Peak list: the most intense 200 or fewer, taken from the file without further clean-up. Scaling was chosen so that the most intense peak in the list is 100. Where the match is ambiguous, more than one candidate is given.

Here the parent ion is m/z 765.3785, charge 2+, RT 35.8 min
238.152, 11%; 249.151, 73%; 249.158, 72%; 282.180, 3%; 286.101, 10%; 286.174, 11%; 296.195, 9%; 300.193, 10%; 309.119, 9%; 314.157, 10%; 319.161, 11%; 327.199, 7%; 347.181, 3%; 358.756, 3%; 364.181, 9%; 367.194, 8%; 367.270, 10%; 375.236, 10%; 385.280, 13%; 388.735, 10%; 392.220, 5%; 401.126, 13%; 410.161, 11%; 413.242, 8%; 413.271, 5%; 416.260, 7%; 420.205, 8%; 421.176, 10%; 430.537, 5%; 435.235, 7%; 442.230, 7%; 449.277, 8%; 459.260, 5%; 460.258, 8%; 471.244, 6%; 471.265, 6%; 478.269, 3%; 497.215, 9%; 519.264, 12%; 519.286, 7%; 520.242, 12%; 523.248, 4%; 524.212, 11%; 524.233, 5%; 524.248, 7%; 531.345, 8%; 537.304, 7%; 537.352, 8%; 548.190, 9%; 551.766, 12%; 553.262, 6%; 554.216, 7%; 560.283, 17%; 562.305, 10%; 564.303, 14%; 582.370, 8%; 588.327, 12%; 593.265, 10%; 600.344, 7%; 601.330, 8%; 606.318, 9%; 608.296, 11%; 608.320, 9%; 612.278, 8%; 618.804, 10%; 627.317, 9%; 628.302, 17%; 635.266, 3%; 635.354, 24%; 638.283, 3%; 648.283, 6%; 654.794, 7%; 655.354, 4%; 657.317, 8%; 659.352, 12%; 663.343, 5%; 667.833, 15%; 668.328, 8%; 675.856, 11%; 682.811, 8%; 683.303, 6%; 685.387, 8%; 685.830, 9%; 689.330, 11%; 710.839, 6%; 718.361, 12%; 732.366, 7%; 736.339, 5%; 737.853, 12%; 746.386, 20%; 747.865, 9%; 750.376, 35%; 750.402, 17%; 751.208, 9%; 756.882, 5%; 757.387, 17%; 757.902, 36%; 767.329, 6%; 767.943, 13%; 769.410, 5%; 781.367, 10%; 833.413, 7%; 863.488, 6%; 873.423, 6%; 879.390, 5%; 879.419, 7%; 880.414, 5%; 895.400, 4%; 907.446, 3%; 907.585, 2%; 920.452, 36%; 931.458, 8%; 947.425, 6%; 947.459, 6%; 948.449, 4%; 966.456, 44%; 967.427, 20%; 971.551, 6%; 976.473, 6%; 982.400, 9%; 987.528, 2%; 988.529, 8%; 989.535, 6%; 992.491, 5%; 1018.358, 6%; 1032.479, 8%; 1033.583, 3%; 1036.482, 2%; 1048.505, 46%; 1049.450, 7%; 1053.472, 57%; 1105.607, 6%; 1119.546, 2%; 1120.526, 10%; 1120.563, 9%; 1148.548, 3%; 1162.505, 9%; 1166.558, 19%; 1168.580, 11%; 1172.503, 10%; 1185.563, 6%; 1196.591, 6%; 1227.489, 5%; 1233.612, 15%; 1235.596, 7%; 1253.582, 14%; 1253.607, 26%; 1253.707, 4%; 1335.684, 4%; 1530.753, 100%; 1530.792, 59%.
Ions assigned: 392.220 [y3] | 635.354 [y5] | 750.376 [y6] | 879.419 [y7] | 966.456 [y8] | 1053.472 [y9] | 1166.558 [y10] | 1253.607 [y11] | 364.181 [b3] | 564.303 [b5] | 895.400 [b8] | 1235.596 [b11] | 732.366 [y6-H2O] | 948.449 [y8-H2O] | 1148.548 [y10-H2O] | 459.260 [b4-H2O] | 1120.526 [b10-H2O] | 249.158 [a2] | 880.414 [y7 M+1]
Plausible peptides: {"YISLSSEDSRPLY": "near certain, 99%"}
Mods: none | Monoisotopic mass: 1528.7409 Da | Protein: 2-dehydro-3-deoxygluconokinase (CCNA_01110, A0A0H3C5K3) | Residues: 194-206 | Taxon: Caulobacter vibrioides | Measured neutral mass: 1528.742 Da | Termini: one end was not made by the enzyme | Residues whose order the peaks leave open: Y1-I2, S9-R10, L12-Y13

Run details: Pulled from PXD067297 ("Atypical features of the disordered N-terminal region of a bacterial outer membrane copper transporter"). The biological source of the sample is Caulobacter vibrioides NA1000. Recorded for this sample: strain: NA1000; medium: PYE. The digest was prepared with trypsin. Run on timsTOF Pro.